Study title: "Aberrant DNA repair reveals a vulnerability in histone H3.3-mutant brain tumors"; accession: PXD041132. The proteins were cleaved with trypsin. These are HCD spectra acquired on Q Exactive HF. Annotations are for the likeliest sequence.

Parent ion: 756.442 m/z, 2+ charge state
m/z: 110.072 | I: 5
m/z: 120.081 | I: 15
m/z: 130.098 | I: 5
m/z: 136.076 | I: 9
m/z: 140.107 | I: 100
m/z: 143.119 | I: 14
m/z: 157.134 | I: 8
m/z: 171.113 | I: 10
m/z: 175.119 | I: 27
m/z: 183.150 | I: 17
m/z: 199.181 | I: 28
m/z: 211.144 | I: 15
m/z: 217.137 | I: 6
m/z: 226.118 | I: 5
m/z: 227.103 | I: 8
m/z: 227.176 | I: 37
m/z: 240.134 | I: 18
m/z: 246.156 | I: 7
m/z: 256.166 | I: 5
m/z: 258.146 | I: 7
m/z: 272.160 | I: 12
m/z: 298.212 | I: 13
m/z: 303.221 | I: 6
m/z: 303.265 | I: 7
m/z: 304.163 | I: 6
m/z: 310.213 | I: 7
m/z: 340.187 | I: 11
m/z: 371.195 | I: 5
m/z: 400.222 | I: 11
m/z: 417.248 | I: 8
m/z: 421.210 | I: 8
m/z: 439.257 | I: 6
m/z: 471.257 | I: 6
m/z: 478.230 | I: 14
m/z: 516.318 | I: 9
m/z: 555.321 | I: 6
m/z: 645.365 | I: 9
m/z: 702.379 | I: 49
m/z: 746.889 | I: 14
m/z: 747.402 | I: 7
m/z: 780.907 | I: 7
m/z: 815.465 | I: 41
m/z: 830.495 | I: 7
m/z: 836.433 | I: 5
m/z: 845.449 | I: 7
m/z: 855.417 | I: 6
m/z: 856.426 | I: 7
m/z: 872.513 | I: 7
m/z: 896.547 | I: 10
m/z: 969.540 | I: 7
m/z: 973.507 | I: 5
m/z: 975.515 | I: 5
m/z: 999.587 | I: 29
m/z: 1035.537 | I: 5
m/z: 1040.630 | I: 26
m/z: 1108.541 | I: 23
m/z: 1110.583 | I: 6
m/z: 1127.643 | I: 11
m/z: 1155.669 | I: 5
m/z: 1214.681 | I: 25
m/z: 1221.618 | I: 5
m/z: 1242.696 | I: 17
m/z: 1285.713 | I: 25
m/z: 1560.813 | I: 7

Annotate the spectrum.
702.379 is y6; 815.465 is y7; 227.176 is b2; 999.587 is y8; 199.181 is a2; 175.119 is y1; 1285.713 is y11; 1214.681 is y10; 298.212 is b3; 272.160 is internal LAS; 400.222 is y3-NH3; 1127.643 is y9; 516.318 is y4; 645.365 is y5; 417.248 is y3; 555.321 is y9-H2O 2+; 471.257 is internal ASQK(+56.03); 304.163 is y2

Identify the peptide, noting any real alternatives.
* LLASQK(+56.03)LGEVLER (confidence 0.90)

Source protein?
Uncharacterized protein C8orf58 (C8orf58, Q8NAV2), residues 108 to 120.

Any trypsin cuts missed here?
None.

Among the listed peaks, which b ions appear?
b2 and b3.